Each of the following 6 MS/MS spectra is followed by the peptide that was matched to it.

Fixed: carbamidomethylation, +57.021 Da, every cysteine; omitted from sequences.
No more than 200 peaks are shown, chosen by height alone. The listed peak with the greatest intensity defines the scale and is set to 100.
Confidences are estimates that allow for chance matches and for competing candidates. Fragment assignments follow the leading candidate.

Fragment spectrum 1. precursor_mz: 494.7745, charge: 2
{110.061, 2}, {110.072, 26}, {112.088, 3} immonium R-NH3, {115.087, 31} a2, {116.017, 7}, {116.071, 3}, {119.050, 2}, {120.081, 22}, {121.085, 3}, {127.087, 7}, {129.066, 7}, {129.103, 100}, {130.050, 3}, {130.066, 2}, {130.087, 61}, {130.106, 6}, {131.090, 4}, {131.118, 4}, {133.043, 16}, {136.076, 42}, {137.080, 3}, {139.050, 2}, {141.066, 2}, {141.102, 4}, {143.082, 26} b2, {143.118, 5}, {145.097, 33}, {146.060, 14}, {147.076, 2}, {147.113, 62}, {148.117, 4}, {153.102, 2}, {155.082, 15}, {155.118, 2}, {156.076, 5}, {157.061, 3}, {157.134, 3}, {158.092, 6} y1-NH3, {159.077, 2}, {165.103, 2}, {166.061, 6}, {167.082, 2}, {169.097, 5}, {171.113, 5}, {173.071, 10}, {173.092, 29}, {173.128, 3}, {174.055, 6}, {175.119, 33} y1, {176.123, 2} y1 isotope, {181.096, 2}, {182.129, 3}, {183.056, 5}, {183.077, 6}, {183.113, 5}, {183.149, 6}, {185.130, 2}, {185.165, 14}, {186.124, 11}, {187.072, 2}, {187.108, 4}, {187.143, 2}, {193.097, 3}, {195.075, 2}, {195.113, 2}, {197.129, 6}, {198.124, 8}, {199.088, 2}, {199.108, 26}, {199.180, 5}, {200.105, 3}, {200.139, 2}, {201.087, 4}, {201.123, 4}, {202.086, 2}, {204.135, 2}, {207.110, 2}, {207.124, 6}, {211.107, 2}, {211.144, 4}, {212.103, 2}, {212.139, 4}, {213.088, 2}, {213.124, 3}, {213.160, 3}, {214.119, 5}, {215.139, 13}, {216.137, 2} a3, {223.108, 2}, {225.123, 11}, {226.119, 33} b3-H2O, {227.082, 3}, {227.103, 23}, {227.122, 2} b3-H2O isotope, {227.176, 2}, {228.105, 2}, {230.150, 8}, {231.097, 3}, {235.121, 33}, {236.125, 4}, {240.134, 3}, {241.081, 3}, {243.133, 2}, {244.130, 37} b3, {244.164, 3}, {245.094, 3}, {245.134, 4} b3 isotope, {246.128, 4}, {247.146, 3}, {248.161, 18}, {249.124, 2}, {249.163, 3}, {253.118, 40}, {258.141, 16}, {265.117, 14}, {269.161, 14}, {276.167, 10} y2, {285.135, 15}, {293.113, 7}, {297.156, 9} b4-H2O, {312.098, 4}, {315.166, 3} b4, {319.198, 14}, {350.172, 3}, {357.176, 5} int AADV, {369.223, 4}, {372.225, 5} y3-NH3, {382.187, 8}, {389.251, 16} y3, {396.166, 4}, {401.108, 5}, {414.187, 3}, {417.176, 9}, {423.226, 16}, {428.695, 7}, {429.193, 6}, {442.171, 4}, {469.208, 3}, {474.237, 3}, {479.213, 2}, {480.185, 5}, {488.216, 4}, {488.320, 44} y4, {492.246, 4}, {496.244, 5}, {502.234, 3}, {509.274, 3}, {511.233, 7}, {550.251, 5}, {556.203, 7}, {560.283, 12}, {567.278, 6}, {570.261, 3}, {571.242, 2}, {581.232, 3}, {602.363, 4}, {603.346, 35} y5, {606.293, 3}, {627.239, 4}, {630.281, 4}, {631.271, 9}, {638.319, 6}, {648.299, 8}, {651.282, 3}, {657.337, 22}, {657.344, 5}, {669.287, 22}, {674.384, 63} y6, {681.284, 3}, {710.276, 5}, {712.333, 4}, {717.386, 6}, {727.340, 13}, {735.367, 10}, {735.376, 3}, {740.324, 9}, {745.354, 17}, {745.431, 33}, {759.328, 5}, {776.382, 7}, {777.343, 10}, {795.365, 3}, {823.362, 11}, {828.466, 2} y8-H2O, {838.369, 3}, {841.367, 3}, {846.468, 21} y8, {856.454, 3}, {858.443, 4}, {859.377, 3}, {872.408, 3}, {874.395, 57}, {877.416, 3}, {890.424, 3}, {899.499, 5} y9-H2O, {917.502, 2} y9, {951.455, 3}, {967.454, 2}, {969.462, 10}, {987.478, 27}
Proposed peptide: AATAADVLTR
Estimated confidence: 99%
Other contenders: nothing close
Formula: C41H73N13O15
Precursor error: -0.5 ppm

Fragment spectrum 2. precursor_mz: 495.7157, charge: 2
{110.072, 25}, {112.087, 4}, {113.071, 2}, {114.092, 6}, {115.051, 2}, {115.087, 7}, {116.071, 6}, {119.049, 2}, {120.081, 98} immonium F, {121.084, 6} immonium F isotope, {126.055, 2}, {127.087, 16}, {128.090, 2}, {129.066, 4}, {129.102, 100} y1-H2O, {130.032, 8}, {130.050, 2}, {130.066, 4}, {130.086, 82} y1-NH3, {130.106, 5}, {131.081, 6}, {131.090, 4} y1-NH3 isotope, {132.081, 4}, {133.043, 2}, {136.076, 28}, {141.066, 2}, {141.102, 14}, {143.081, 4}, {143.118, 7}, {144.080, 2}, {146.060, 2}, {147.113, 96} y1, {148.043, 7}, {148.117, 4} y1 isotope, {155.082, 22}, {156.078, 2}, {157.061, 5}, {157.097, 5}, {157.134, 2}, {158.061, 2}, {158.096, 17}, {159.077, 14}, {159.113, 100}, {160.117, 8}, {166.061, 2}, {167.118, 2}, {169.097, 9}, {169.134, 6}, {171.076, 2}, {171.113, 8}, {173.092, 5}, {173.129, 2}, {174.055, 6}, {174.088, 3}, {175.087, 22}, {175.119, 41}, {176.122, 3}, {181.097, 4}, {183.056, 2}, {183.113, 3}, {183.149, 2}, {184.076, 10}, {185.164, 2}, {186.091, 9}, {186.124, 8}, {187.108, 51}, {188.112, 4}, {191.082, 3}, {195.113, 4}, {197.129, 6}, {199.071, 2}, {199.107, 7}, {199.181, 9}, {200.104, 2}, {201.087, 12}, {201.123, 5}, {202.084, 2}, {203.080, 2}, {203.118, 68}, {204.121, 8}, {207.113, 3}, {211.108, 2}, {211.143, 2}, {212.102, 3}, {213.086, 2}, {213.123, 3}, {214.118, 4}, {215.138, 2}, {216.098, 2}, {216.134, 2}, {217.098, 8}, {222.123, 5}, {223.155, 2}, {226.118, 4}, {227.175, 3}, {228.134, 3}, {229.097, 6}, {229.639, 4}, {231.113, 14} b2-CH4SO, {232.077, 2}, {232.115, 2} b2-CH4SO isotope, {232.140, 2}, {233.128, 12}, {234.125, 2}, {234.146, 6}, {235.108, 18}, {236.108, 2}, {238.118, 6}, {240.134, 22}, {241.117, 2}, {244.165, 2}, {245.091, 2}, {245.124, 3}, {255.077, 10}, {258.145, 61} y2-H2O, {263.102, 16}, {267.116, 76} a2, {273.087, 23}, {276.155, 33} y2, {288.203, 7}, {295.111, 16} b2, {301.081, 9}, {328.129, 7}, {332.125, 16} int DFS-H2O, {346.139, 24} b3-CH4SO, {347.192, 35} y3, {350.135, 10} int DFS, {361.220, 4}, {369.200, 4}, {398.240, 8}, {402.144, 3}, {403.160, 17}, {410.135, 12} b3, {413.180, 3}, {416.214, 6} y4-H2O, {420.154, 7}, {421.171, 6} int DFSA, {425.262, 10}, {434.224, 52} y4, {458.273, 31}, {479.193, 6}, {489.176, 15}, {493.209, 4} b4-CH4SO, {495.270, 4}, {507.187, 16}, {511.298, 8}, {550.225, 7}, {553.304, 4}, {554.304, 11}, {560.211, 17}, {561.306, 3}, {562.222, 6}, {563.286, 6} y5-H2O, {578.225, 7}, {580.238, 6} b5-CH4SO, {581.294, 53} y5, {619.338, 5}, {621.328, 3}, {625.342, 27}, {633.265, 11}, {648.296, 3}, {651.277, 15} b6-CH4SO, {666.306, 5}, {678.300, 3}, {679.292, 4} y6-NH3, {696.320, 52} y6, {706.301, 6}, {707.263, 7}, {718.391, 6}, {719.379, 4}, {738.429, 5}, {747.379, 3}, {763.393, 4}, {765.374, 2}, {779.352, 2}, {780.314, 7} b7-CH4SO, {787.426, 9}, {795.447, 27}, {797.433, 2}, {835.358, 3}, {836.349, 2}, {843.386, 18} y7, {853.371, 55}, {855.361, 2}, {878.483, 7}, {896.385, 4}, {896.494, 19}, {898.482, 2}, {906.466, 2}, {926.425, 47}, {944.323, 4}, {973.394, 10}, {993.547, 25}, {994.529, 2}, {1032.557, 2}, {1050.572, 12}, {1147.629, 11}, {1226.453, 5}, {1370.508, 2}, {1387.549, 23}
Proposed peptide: M[Oxidation]FDFSAEK
Estimated confidence: 99%
Other contenders: nothing close
Formula: C44H63N9O15S
Precursor error: +0.4 ppm

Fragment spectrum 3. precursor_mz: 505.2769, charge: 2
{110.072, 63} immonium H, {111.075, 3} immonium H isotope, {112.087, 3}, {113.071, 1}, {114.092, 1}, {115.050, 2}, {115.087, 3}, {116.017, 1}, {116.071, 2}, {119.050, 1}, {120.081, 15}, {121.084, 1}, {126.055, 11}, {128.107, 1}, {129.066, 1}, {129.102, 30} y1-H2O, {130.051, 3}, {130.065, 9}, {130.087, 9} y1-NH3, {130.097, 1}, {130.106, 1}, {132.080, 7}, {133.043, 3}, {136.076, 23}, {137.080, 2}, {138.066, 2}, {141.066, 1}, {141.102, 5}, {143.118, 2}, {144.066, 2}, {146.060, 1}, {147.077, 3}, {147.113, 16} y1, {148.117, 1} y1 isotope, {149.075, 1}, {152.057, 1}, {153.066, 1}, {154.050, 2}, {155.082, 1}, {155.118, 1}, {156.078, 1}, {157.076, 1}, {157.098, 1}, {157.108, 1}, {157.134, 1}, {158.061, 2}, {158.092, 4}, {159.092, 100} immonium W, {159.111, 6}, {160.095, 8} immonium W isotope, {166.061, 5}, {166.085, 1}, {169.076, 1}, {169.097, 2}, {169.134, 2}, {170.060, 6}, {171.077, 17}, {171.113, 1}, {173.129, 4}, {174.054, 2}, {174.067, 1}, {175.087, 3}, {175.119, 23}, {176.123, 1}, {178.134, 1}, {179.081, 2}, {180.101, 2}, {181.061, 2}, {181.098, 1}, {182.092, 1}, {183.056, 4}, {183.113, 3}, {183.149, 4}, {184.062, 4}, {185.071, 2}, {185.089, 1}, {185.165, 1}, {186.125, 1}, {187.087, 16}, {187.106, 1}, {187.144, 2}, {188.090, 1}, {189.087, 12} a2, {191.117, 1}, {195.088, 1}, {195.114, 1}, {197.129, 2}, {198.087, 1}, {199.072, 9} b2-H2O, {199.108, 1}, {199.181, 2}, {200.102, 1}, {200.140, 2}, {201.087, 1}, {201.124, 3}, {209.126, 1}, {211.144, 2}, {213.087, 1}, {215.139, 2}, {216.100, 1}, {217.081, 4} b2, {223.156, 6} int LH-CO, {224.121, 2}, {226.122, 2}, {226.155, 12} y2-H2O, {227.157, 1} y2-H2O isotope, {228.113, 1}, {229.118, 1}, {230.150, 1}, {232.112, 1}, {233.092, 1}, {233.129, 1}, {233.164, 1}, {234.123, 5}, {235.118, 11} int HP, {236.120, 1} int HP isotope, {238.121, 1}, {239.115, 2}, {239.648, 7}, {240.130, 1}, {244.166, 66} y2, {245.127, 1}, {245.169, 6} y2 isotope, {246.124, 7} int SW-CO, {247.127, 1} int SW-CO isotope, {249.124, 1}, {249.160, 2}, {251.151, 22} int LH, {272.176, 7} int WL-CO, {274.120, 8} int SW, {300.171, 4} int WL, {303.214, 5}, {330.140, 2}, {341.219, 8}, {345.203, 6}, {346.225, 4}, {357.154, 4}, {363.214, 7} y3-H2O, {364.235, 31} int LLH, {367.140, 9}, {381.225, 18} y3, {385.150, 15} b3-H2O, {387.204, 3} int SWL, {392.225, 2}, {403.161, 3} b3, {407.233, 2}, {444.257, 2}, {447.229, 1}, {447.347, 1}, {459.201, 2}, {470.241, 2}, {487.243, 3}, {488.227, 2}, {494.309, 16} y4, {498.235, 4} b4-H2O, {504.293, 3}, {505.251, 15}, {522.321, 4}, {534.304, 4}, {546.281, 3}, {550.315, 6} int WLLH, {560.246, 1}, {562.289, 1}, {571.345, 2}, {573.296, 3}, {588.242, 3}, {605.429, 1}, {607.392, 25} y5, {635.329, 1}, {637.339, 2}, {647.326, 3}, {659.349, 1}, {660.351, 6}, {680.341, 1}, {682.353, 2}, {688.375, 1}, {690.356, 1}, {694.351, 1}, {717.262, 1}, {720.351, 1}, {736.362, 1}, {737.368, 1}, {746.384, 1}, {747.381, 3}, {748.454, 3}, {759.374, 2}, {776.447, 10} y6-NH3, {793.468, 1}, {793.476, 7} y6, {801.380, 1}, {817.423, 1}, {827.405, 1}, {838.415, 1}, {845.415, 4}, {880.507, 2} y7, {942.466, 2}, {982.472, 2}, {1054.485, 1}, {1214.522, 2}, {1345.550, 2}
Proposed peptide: ESWLLHPK
Estimated confidence: 99%
Other contenders: nothing close
Formula: C48H72N12O12
Precursor error: -0.0 ppm

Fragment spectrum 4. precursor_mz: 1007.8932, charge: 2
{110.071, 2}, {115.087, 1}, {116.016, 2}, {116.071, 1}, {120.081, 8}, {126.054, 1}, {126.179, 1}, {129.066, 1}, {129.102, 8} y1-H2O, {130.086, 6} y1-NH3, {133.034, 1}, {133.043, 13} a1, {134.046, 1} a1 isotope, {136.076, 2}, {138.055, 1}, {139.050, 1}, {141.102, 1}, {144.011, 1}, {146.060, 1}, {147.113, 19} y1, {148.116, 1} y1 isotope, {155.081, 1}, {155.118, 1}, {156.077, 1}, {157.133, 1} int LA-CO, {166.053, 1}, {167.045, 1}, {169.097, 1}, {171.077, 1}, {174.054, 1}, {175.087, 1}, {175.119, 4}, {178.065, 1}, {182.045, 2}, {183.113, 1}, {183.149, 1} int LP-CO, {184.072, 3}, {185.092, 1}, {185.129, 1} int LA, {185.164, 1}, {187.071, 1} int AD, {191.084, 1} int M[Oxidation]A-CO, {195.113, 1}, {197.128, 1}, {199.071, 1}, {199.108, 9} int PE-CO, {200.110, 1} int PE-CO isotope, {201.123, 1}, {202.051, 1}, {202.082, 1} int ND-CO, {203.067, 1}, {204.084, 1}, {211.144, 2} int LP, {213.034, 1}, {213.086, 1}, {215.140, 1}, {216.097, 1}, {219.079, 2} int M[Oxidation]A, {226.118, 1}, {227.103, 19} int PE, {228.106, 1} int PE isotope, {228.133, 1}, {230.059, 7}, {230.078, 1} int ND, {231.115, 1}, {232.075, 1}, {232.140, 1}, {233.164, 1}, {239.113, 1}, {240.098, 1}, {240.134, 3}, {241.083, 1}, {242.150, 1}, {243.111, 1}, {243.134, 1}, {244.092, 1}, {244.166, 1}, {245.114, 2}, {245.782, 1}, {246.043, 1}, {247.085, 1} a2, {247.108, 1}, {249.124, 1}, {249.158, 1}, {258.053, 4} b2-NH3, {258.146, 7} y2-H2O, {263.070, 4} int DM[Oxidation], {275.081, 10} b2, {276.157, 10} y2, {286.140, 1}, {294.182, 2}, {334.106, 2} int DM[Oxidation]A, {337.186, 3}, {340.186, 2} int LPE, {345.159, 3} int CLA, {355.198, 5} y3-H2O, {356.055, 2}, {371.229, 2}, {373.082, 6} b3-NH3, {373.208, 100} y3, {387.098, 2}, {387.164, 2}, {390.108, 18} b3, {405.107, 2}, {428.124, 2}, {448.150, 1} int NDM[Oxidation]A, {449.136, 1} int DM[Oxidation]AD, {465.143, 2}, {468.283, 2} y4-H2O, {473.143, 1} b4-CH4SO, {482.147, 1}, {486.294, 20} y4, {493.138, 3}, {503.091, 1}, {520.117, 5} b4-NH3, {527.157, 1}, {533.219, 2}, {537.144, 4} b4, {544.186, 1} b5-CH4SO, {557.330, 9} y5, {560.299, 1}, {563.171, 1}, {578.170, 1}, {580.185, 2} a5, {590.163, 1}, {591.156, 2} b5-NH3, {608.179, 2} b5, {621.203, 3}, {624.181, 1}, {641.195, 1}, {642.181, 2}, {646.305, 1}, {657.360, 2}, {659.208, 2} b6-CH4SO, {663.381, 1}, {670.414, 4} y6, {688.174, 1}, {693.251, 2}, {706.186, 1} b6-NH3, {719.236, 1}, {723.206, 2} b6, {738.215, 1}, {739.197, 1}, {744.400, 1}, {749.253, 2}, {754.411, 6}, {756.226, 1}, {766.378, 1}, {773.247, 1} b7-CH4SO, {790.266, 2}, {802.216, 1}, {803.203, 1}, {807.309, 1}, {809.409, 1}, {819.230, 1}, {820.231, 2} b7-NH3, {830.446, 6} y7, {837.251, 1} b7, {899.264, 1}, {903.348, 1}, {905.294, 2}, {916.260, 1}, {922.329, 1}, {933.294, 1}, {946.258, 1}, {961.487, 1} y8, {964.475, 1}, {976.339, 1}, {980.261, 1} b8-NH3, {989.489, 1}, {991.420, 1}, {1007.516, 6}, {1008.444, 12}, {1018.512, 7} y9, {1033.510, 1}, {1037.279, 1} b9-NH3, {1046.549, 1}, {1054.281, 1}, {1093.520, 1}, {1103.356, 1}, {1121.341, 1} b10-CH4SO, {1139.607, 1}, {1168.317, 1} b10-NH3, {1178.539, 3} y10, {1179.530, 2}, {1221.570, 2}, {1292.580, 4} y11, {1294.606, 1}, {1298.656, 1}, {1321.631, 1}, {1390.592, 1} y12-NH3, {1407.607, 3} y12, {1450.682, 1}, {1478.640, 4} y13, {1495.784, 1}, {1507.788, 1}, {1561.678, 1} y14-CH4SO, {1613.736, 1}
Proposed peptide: CNDM[Oxidation]ADNCGMCLALPEK
Estimated confidence: 99%
Other contenders: nothing close
Formula: C77H127N23O30S5
Precursor error: -0.2 ppm

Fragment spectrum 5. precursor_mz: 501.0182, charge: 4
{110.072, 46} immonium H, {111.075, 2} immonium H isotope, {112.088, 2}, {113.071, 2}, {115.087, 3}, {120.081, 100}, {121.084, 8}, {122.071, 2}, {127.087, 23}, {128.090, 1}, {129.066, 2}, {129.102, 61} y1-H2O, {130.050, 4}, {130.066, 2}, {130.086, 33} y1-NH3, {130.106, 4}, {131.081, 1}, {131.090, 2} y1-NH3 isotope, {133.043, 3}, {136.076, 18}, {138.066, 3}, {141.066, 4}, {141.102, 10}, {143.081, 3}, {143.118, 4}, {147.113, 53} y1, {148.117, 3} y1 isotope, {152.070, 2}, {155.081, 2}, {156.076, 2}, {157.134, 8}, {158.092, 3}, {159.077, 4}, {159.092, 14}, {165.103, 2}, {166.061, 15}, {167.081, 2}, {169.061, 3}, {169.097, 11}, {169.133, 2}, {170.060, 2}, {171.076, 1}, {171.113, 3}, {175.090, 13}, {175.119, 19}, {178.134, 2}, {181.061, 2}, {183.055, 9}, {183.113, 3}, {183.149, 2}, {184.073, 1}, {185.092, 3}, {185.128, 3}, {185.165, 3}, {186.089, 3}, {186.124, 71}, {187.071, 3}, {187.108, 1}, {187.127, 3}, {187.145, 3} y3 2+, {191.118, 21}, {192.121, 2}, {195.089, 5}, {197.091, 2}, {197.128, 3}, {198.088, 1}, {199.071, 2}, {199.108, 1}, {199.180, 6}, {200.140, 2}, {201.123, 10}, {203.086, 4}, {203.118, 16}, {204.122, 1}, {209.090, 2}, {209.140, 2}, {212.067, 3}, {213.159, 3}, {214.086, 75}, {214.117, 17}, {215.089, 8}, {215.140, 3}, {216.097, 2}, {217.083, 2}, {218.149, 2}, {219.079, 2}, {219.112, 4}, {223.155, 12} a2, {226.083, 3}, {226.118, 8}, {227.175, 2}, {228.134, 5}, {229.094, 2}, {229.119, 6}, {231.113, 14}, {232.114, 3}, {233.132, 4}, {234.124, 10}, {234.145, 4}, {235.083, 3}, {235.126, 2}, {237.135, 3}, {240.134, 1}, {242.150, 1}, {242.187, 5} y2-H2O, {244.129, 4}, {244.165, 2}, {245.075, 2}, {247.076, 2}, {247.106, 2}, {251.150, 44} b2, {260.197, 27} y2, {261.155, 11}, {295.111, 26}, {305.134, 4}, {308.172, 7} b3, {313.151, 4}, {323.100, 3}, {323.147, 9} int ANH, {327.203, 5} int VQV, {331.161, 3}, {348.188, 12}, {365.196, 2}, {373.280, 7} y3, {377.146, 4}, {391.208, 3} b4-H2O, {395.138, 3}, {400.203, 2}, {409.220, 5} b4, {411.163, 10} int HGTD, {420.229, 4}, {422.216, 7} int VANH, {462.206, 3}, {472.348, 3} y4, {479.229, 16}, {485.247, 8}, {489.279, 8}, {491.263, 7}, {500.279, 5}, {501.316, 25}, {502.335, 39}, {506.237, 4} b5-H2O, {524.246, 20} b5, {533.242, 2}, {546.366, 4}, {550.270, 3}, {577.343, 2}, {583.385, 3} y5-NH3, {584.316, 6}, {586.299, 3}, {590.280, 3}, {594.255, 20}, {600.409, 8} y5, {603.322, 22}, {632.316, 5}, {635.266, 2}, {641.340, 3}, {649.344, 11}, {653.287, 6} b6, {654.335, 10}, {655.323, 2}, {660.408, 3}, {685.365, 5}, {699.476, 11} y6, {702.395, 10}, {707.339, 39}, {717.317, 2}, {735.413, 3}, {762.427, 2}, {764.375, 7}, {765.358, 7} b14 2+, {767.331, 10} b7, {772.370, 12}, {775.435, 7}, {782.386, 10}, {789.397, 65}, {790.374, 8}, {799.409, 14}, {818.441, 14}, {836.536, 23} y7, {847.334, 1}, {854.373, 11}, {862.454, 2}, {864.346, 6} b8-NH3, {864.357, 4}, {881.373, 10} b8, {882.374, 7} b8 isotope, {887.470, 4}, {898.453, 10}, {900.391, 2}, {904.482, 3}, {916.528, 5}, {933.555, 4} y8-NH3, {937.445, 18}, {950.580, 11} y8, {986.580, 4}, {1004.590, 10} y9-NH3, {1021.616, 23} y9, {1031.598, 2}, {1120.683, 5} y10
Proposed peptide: IHGTDENNVANHVQVILK
Estimated confidence: 99%
Other contenders: nothing close
Formula: C86H141N27O28
Precursor error: -0.1 ppm

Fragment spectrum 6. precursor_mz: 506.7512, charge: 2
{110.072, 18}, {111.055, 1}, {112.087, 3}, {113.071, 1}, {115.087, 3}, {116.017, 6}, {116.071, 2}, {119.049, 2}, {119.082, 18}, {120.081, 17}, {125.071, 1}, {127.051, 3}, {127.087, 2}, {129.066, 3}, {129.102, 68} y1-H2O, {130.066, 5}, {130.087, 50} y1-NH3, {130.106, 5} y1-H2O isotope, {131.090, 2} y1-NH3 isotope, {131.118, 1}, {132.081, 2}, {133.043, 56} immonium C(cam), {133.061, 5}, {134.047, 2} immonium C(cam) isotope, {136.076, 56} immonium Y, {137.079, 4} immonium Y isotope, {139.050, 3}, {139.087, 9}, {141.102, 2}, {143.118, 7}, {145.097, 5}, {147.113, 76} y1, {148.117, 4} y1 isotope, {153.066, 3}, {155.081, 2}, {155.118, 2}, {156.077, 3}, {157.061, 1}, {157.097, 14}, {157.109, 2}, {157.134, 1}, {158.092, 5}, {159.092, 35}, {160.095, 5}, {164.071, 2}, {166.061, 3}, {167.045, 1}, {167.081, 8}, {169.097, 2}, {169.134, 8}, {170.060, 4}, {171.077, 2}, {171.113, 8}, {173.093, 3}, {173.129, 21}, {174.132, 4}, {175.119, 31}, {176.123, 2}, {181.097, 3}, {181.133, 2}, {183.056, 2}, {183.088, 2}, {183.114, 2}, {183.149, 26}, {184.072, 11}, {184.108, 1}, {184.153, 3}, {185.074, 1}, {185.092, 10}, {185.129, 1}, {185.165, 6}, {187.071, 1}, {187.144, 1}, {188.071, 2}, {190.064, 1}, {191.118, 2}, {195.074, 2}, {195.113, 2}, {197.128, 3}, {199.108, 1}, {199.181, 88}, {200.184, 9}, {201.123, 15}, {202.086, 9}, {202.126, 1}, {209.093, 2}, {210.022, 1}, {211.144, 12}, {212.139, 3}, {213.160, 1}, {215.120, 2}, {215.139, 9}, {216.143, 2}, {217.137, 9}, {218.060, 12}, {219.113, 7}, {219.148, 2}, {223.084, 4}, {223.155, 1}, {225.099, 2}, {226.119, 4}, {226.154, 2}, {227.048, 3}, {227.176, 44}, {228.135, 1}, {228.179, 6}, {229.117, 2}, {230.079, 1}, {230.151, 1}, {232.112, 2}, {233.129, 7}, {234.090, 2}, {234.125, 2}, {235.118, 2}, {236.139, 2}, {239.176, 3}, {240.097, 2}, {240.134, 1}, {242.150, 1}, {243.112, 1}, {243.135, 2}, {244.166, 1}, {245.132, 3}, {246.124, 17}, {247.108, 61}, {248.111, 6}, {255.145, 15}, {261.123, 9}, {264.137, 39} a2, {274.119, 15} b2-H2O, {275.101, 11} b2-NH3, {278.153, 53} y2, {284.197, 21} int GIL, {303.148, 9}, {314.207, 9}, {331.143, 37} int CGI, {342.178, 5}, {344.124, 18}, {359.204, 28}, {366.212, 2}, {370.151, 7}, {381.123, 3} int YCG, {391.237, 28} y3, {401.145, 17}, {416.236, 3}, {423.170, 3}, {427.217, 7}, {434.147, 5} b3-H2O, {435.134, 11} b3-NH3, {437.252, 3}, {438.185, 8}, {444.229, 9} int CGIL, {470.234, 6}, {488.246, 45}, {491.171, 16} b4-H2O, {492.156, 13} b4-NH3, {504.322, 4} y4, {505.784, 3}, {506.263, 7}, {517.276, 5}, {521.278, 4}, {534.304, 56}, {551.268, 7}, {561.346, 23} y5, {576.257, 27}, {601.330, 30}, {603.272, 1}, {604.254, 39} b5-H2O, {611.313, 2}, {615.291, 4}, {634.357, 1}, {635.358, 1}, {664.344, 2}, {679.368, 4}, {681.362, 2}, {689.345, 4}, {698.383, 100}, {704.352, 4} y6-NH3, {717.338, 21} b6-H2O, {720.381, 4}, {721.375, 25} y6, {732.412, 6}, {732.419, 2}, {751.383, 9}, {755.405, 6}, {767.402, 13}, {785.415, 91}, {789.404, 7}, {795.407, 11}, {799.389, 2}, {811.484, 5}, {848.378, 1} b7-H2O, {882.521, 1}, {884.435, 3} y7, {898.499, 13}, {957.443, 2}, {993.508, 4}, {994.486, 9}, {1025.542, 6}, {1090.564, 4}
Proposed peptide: QYCGILMK
Estimated confidence: 99%
Other contenders: nothing close
Formula: C44H73N11O12S2
Precursor error: -0.3 ppm

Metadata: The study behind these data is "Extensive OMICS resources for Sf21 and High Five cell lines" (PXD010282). Organisms in this study: Spodoptera frugiperda and Trichoplusia ni. Proteins were proteolysed with trypsin. Fragments with a clear isotope pattern were recalculated as singly charged ions.